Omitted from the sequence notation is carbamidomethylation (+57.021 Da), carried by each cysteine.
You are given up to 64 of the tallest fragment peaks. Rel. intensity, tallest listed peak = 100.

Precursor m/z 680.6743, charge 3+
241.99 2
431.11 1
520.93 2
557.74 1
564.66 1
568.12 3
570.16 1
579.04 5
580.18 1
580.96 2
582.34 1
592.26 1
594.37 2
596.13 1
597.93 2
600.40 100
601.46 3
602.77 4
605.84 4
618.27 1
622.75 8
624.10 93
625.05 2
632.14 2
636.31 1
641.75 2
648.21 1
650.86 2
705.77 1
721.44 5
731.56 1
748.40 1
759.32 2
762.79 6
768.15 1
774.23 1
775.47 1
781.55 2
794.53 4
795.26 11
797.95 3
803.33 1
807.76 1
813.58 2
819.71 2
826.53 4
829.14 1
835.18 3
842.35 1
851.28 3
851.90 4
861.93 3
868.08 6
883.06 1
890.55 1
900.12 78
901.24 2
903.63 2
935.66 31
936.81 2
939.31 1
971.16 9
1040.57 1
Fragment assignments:
m/z 605.84: y10++
m/z 721.44: y12++ +CA
m/z 795.26: y13++ +M[+15.9949]
m/z 851.28: y14++ +I
m/z 900.12: y15++ +P
m/z 600.40: y15+++
m/z 935.66: y16++ +A
m/z 624.10: y16+++
m/z 971.16: y17++ +A
m/z 826.53: b15++
Hits:
  VAAPIM[+15.9949]CAGITCYRALKE | secure
Modifications: oxidation on M6 | Chemical formula: C87H146N24O26S3 | Share of listed intensity explained: 75% | Bond coverage: 8 of 17 | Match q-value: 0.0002 | Measured neutral mass: 2039.001 Da | Order not fixed by the main ion series: C7-A8, G9-A15, L16-E18

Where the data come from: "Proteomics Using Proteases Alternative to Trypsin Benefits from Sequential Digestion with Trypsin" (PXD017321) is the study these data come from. The sample derives from Schizosaccharomyces pombe OY26. The sample: strain: oy26; material: whole cell lysate; extract: in-gel digest with GluC. The protein sample was treated with Glu-C for digestion. Spectra from LTQ Orbitrap Elite, fragmentation method CID. The fragment scans are low resolution (about ±0.5 m/z).